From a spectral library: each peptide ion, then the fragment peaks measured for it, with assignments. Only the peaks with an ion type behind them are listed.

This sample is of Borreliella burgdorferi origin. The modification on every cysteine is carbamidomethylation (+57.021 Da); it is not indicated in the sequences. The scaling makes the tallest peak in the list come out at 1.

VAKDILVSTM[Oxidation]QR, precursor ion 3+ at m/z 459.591
#1 101.071[0.06] "Imm-Q"
#2 143.118[0.07] "a2"
#3 175.119[0.20] "y1"
#4 276.135[0.06] "y4 2+"
#5 303.178[0.11] "y2"
#6 342.204[0.09] "DIL internal"
#7 357.215[0.10] "KDI internal"
#8 386.216[0.10] "y3-CH4SO"
#9 414.236[0.23] "b4"
#10 450.214[0.13] "y3"
#11 470.299[0.15] "KDIL internal"
#12 487.264[0.18] "y4-CH4SO"
#13 499.326[0.11] "a5"
#14 527.320[0.48] "b5"
#15 551.262[0.21] "y4"
#16 574.296[1.00] "y5-CH4SO"
#17 612.410[0.11] "a6"
#18 638.294[0.87] "y5"
#19 640.405[0.51] "b6"
#20 673.365[0.33] "y6-CH4SO"
#21 737.363[0.24] "y6"
Match probability: 99%

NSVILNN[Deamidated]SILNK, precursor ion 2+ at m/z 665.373
#1 129.102[0.72] "y1-H2O"
#2 130.086[0.16] "y1-NH3"
#3 147.113[0.29] "y1"
#4 174.087[0.21] "a2"
#5 184.072[0.16] "b2-H2O"
#6 202.082[0.44] "b2"
#7 261.156[0.24] "y2"
#8 283.141[0.63] "b3-H2O"
#9 284.124[0.15] "b3-NH3"
#10 301.151[1.00] "b3"
#11 374.241[0.22] "y3"
#12 396.225[0.11] "b4-H2O"
#13 414.236[0.18] "b4"
#14 574.357[0.26] "y5"
#15 689.384[0.31] "y6"
#16 803.428[0.71] "y7"
#17 899.490[0.10] "y8-NH3"
#18 916.512[0.68] "y8"
#19 1029.597[0.77] "y9"
#20 1128.664[0.12] "y10"
Match probability: 98%

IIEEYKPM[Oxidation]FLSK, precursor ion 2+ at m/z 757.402
#1 102.055[0.09] "Imm-E"
#2 120.081[0.09] "Imm-F"
#3 129.102[0.56] "y1-H2O"
#4 130.086[0.10] "y1-NH3"
#5 136.076[0.14] "Imm-Y"
#6 147.113[0.19] "y1"
#7 199.181[1.00] "a2"
#8 215.139[0.11] "IE-CO internal"
#9 216.135[0.08] "y2-H2O"
#10 227.176[0.39] "b2"
#11 234.145[0.25] "y2"
#12 243.134[0.11] "IE internal"
#13 259.093[0.13] "EE internal"
#14 292.166[0.11] "YK internal"
#15 356.219[0.16] "b3"
#16 372.178[0.09] "IEE internal"
#17 422.157[0.06] "EEY internal"
#18 485.261[0.12] "b4"
#19 494.299[0.06] "y4"
#20 505.249[0.10] "PM[Oxidation]FL internal"
#21 612.321[0.12] "y10-CH4SO 2+"
#22 644.319[0.16] "y10 2+"
#23 668.862[0.08] "y11-CH4SO 2+"
#24 674.388[0.51] "y6-CH4SO"
#25 700.862[0.16] "y11 2+"
#26 720.378[0.07] "y6-H2O"
#27 725.404[0.19] "parent-CH4SO 2+"
#28 738.387[0.70] "y6"
#29 802.483[0.13] "y7-CH4SO"
#30 866.481[0.17] "y7"
#31 965.546[0.16] "y8-CH4SO"
#32 1029.544[0.18] "y8"
#33 1094.589[0.13] "y9-CH4SO"
#34 1158.587[0.19] "y9"
#35 1223.630[0.42] "y10-CH4SO"
#36 1269.617[0.09] "y10-H2O"
#37 1287.629[0.49] "y10"
Match probability: 99%